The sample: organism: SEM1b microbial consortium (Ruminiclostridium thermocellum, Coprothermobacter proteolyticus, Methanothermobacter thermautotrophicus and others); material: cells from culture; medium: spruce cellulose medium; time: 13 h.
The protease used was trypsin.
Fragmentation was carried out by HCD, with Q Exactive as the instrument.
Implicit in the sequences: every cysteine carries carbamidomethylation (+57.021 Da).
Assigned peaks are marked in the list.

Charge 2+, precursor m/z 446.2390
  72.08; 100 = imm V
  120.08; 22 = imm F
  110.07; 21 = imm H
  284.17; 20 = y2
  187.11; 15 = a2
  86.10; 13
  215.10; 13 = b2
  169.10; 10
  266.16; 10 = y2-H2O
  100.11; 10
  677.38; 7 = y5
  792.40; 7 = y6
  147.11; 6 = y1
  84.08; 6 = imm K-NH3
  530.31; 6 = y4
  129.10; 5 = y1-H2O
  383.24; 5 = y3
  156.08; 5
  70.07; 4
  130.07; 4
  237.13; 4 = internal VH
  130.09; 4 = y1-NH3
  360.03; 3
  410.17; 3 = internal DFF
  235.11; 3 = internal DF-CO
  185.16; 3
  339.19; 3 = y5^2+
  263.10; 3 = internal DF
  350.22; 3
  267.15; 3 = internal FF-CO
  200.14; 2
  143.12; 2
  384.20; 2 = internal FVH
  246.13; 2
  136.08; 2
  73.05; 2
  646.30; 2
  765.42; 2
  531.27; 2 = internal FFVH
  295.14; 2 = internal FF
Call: VDFFVHK
Assignment confidence: 0.99
Modified residues: none; Precursor mass error: -1.8 ppm; Bonds covered: 6 of 6; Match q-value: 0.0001; Neutral mass: 890.463 Da; Order not shown by the fragments: none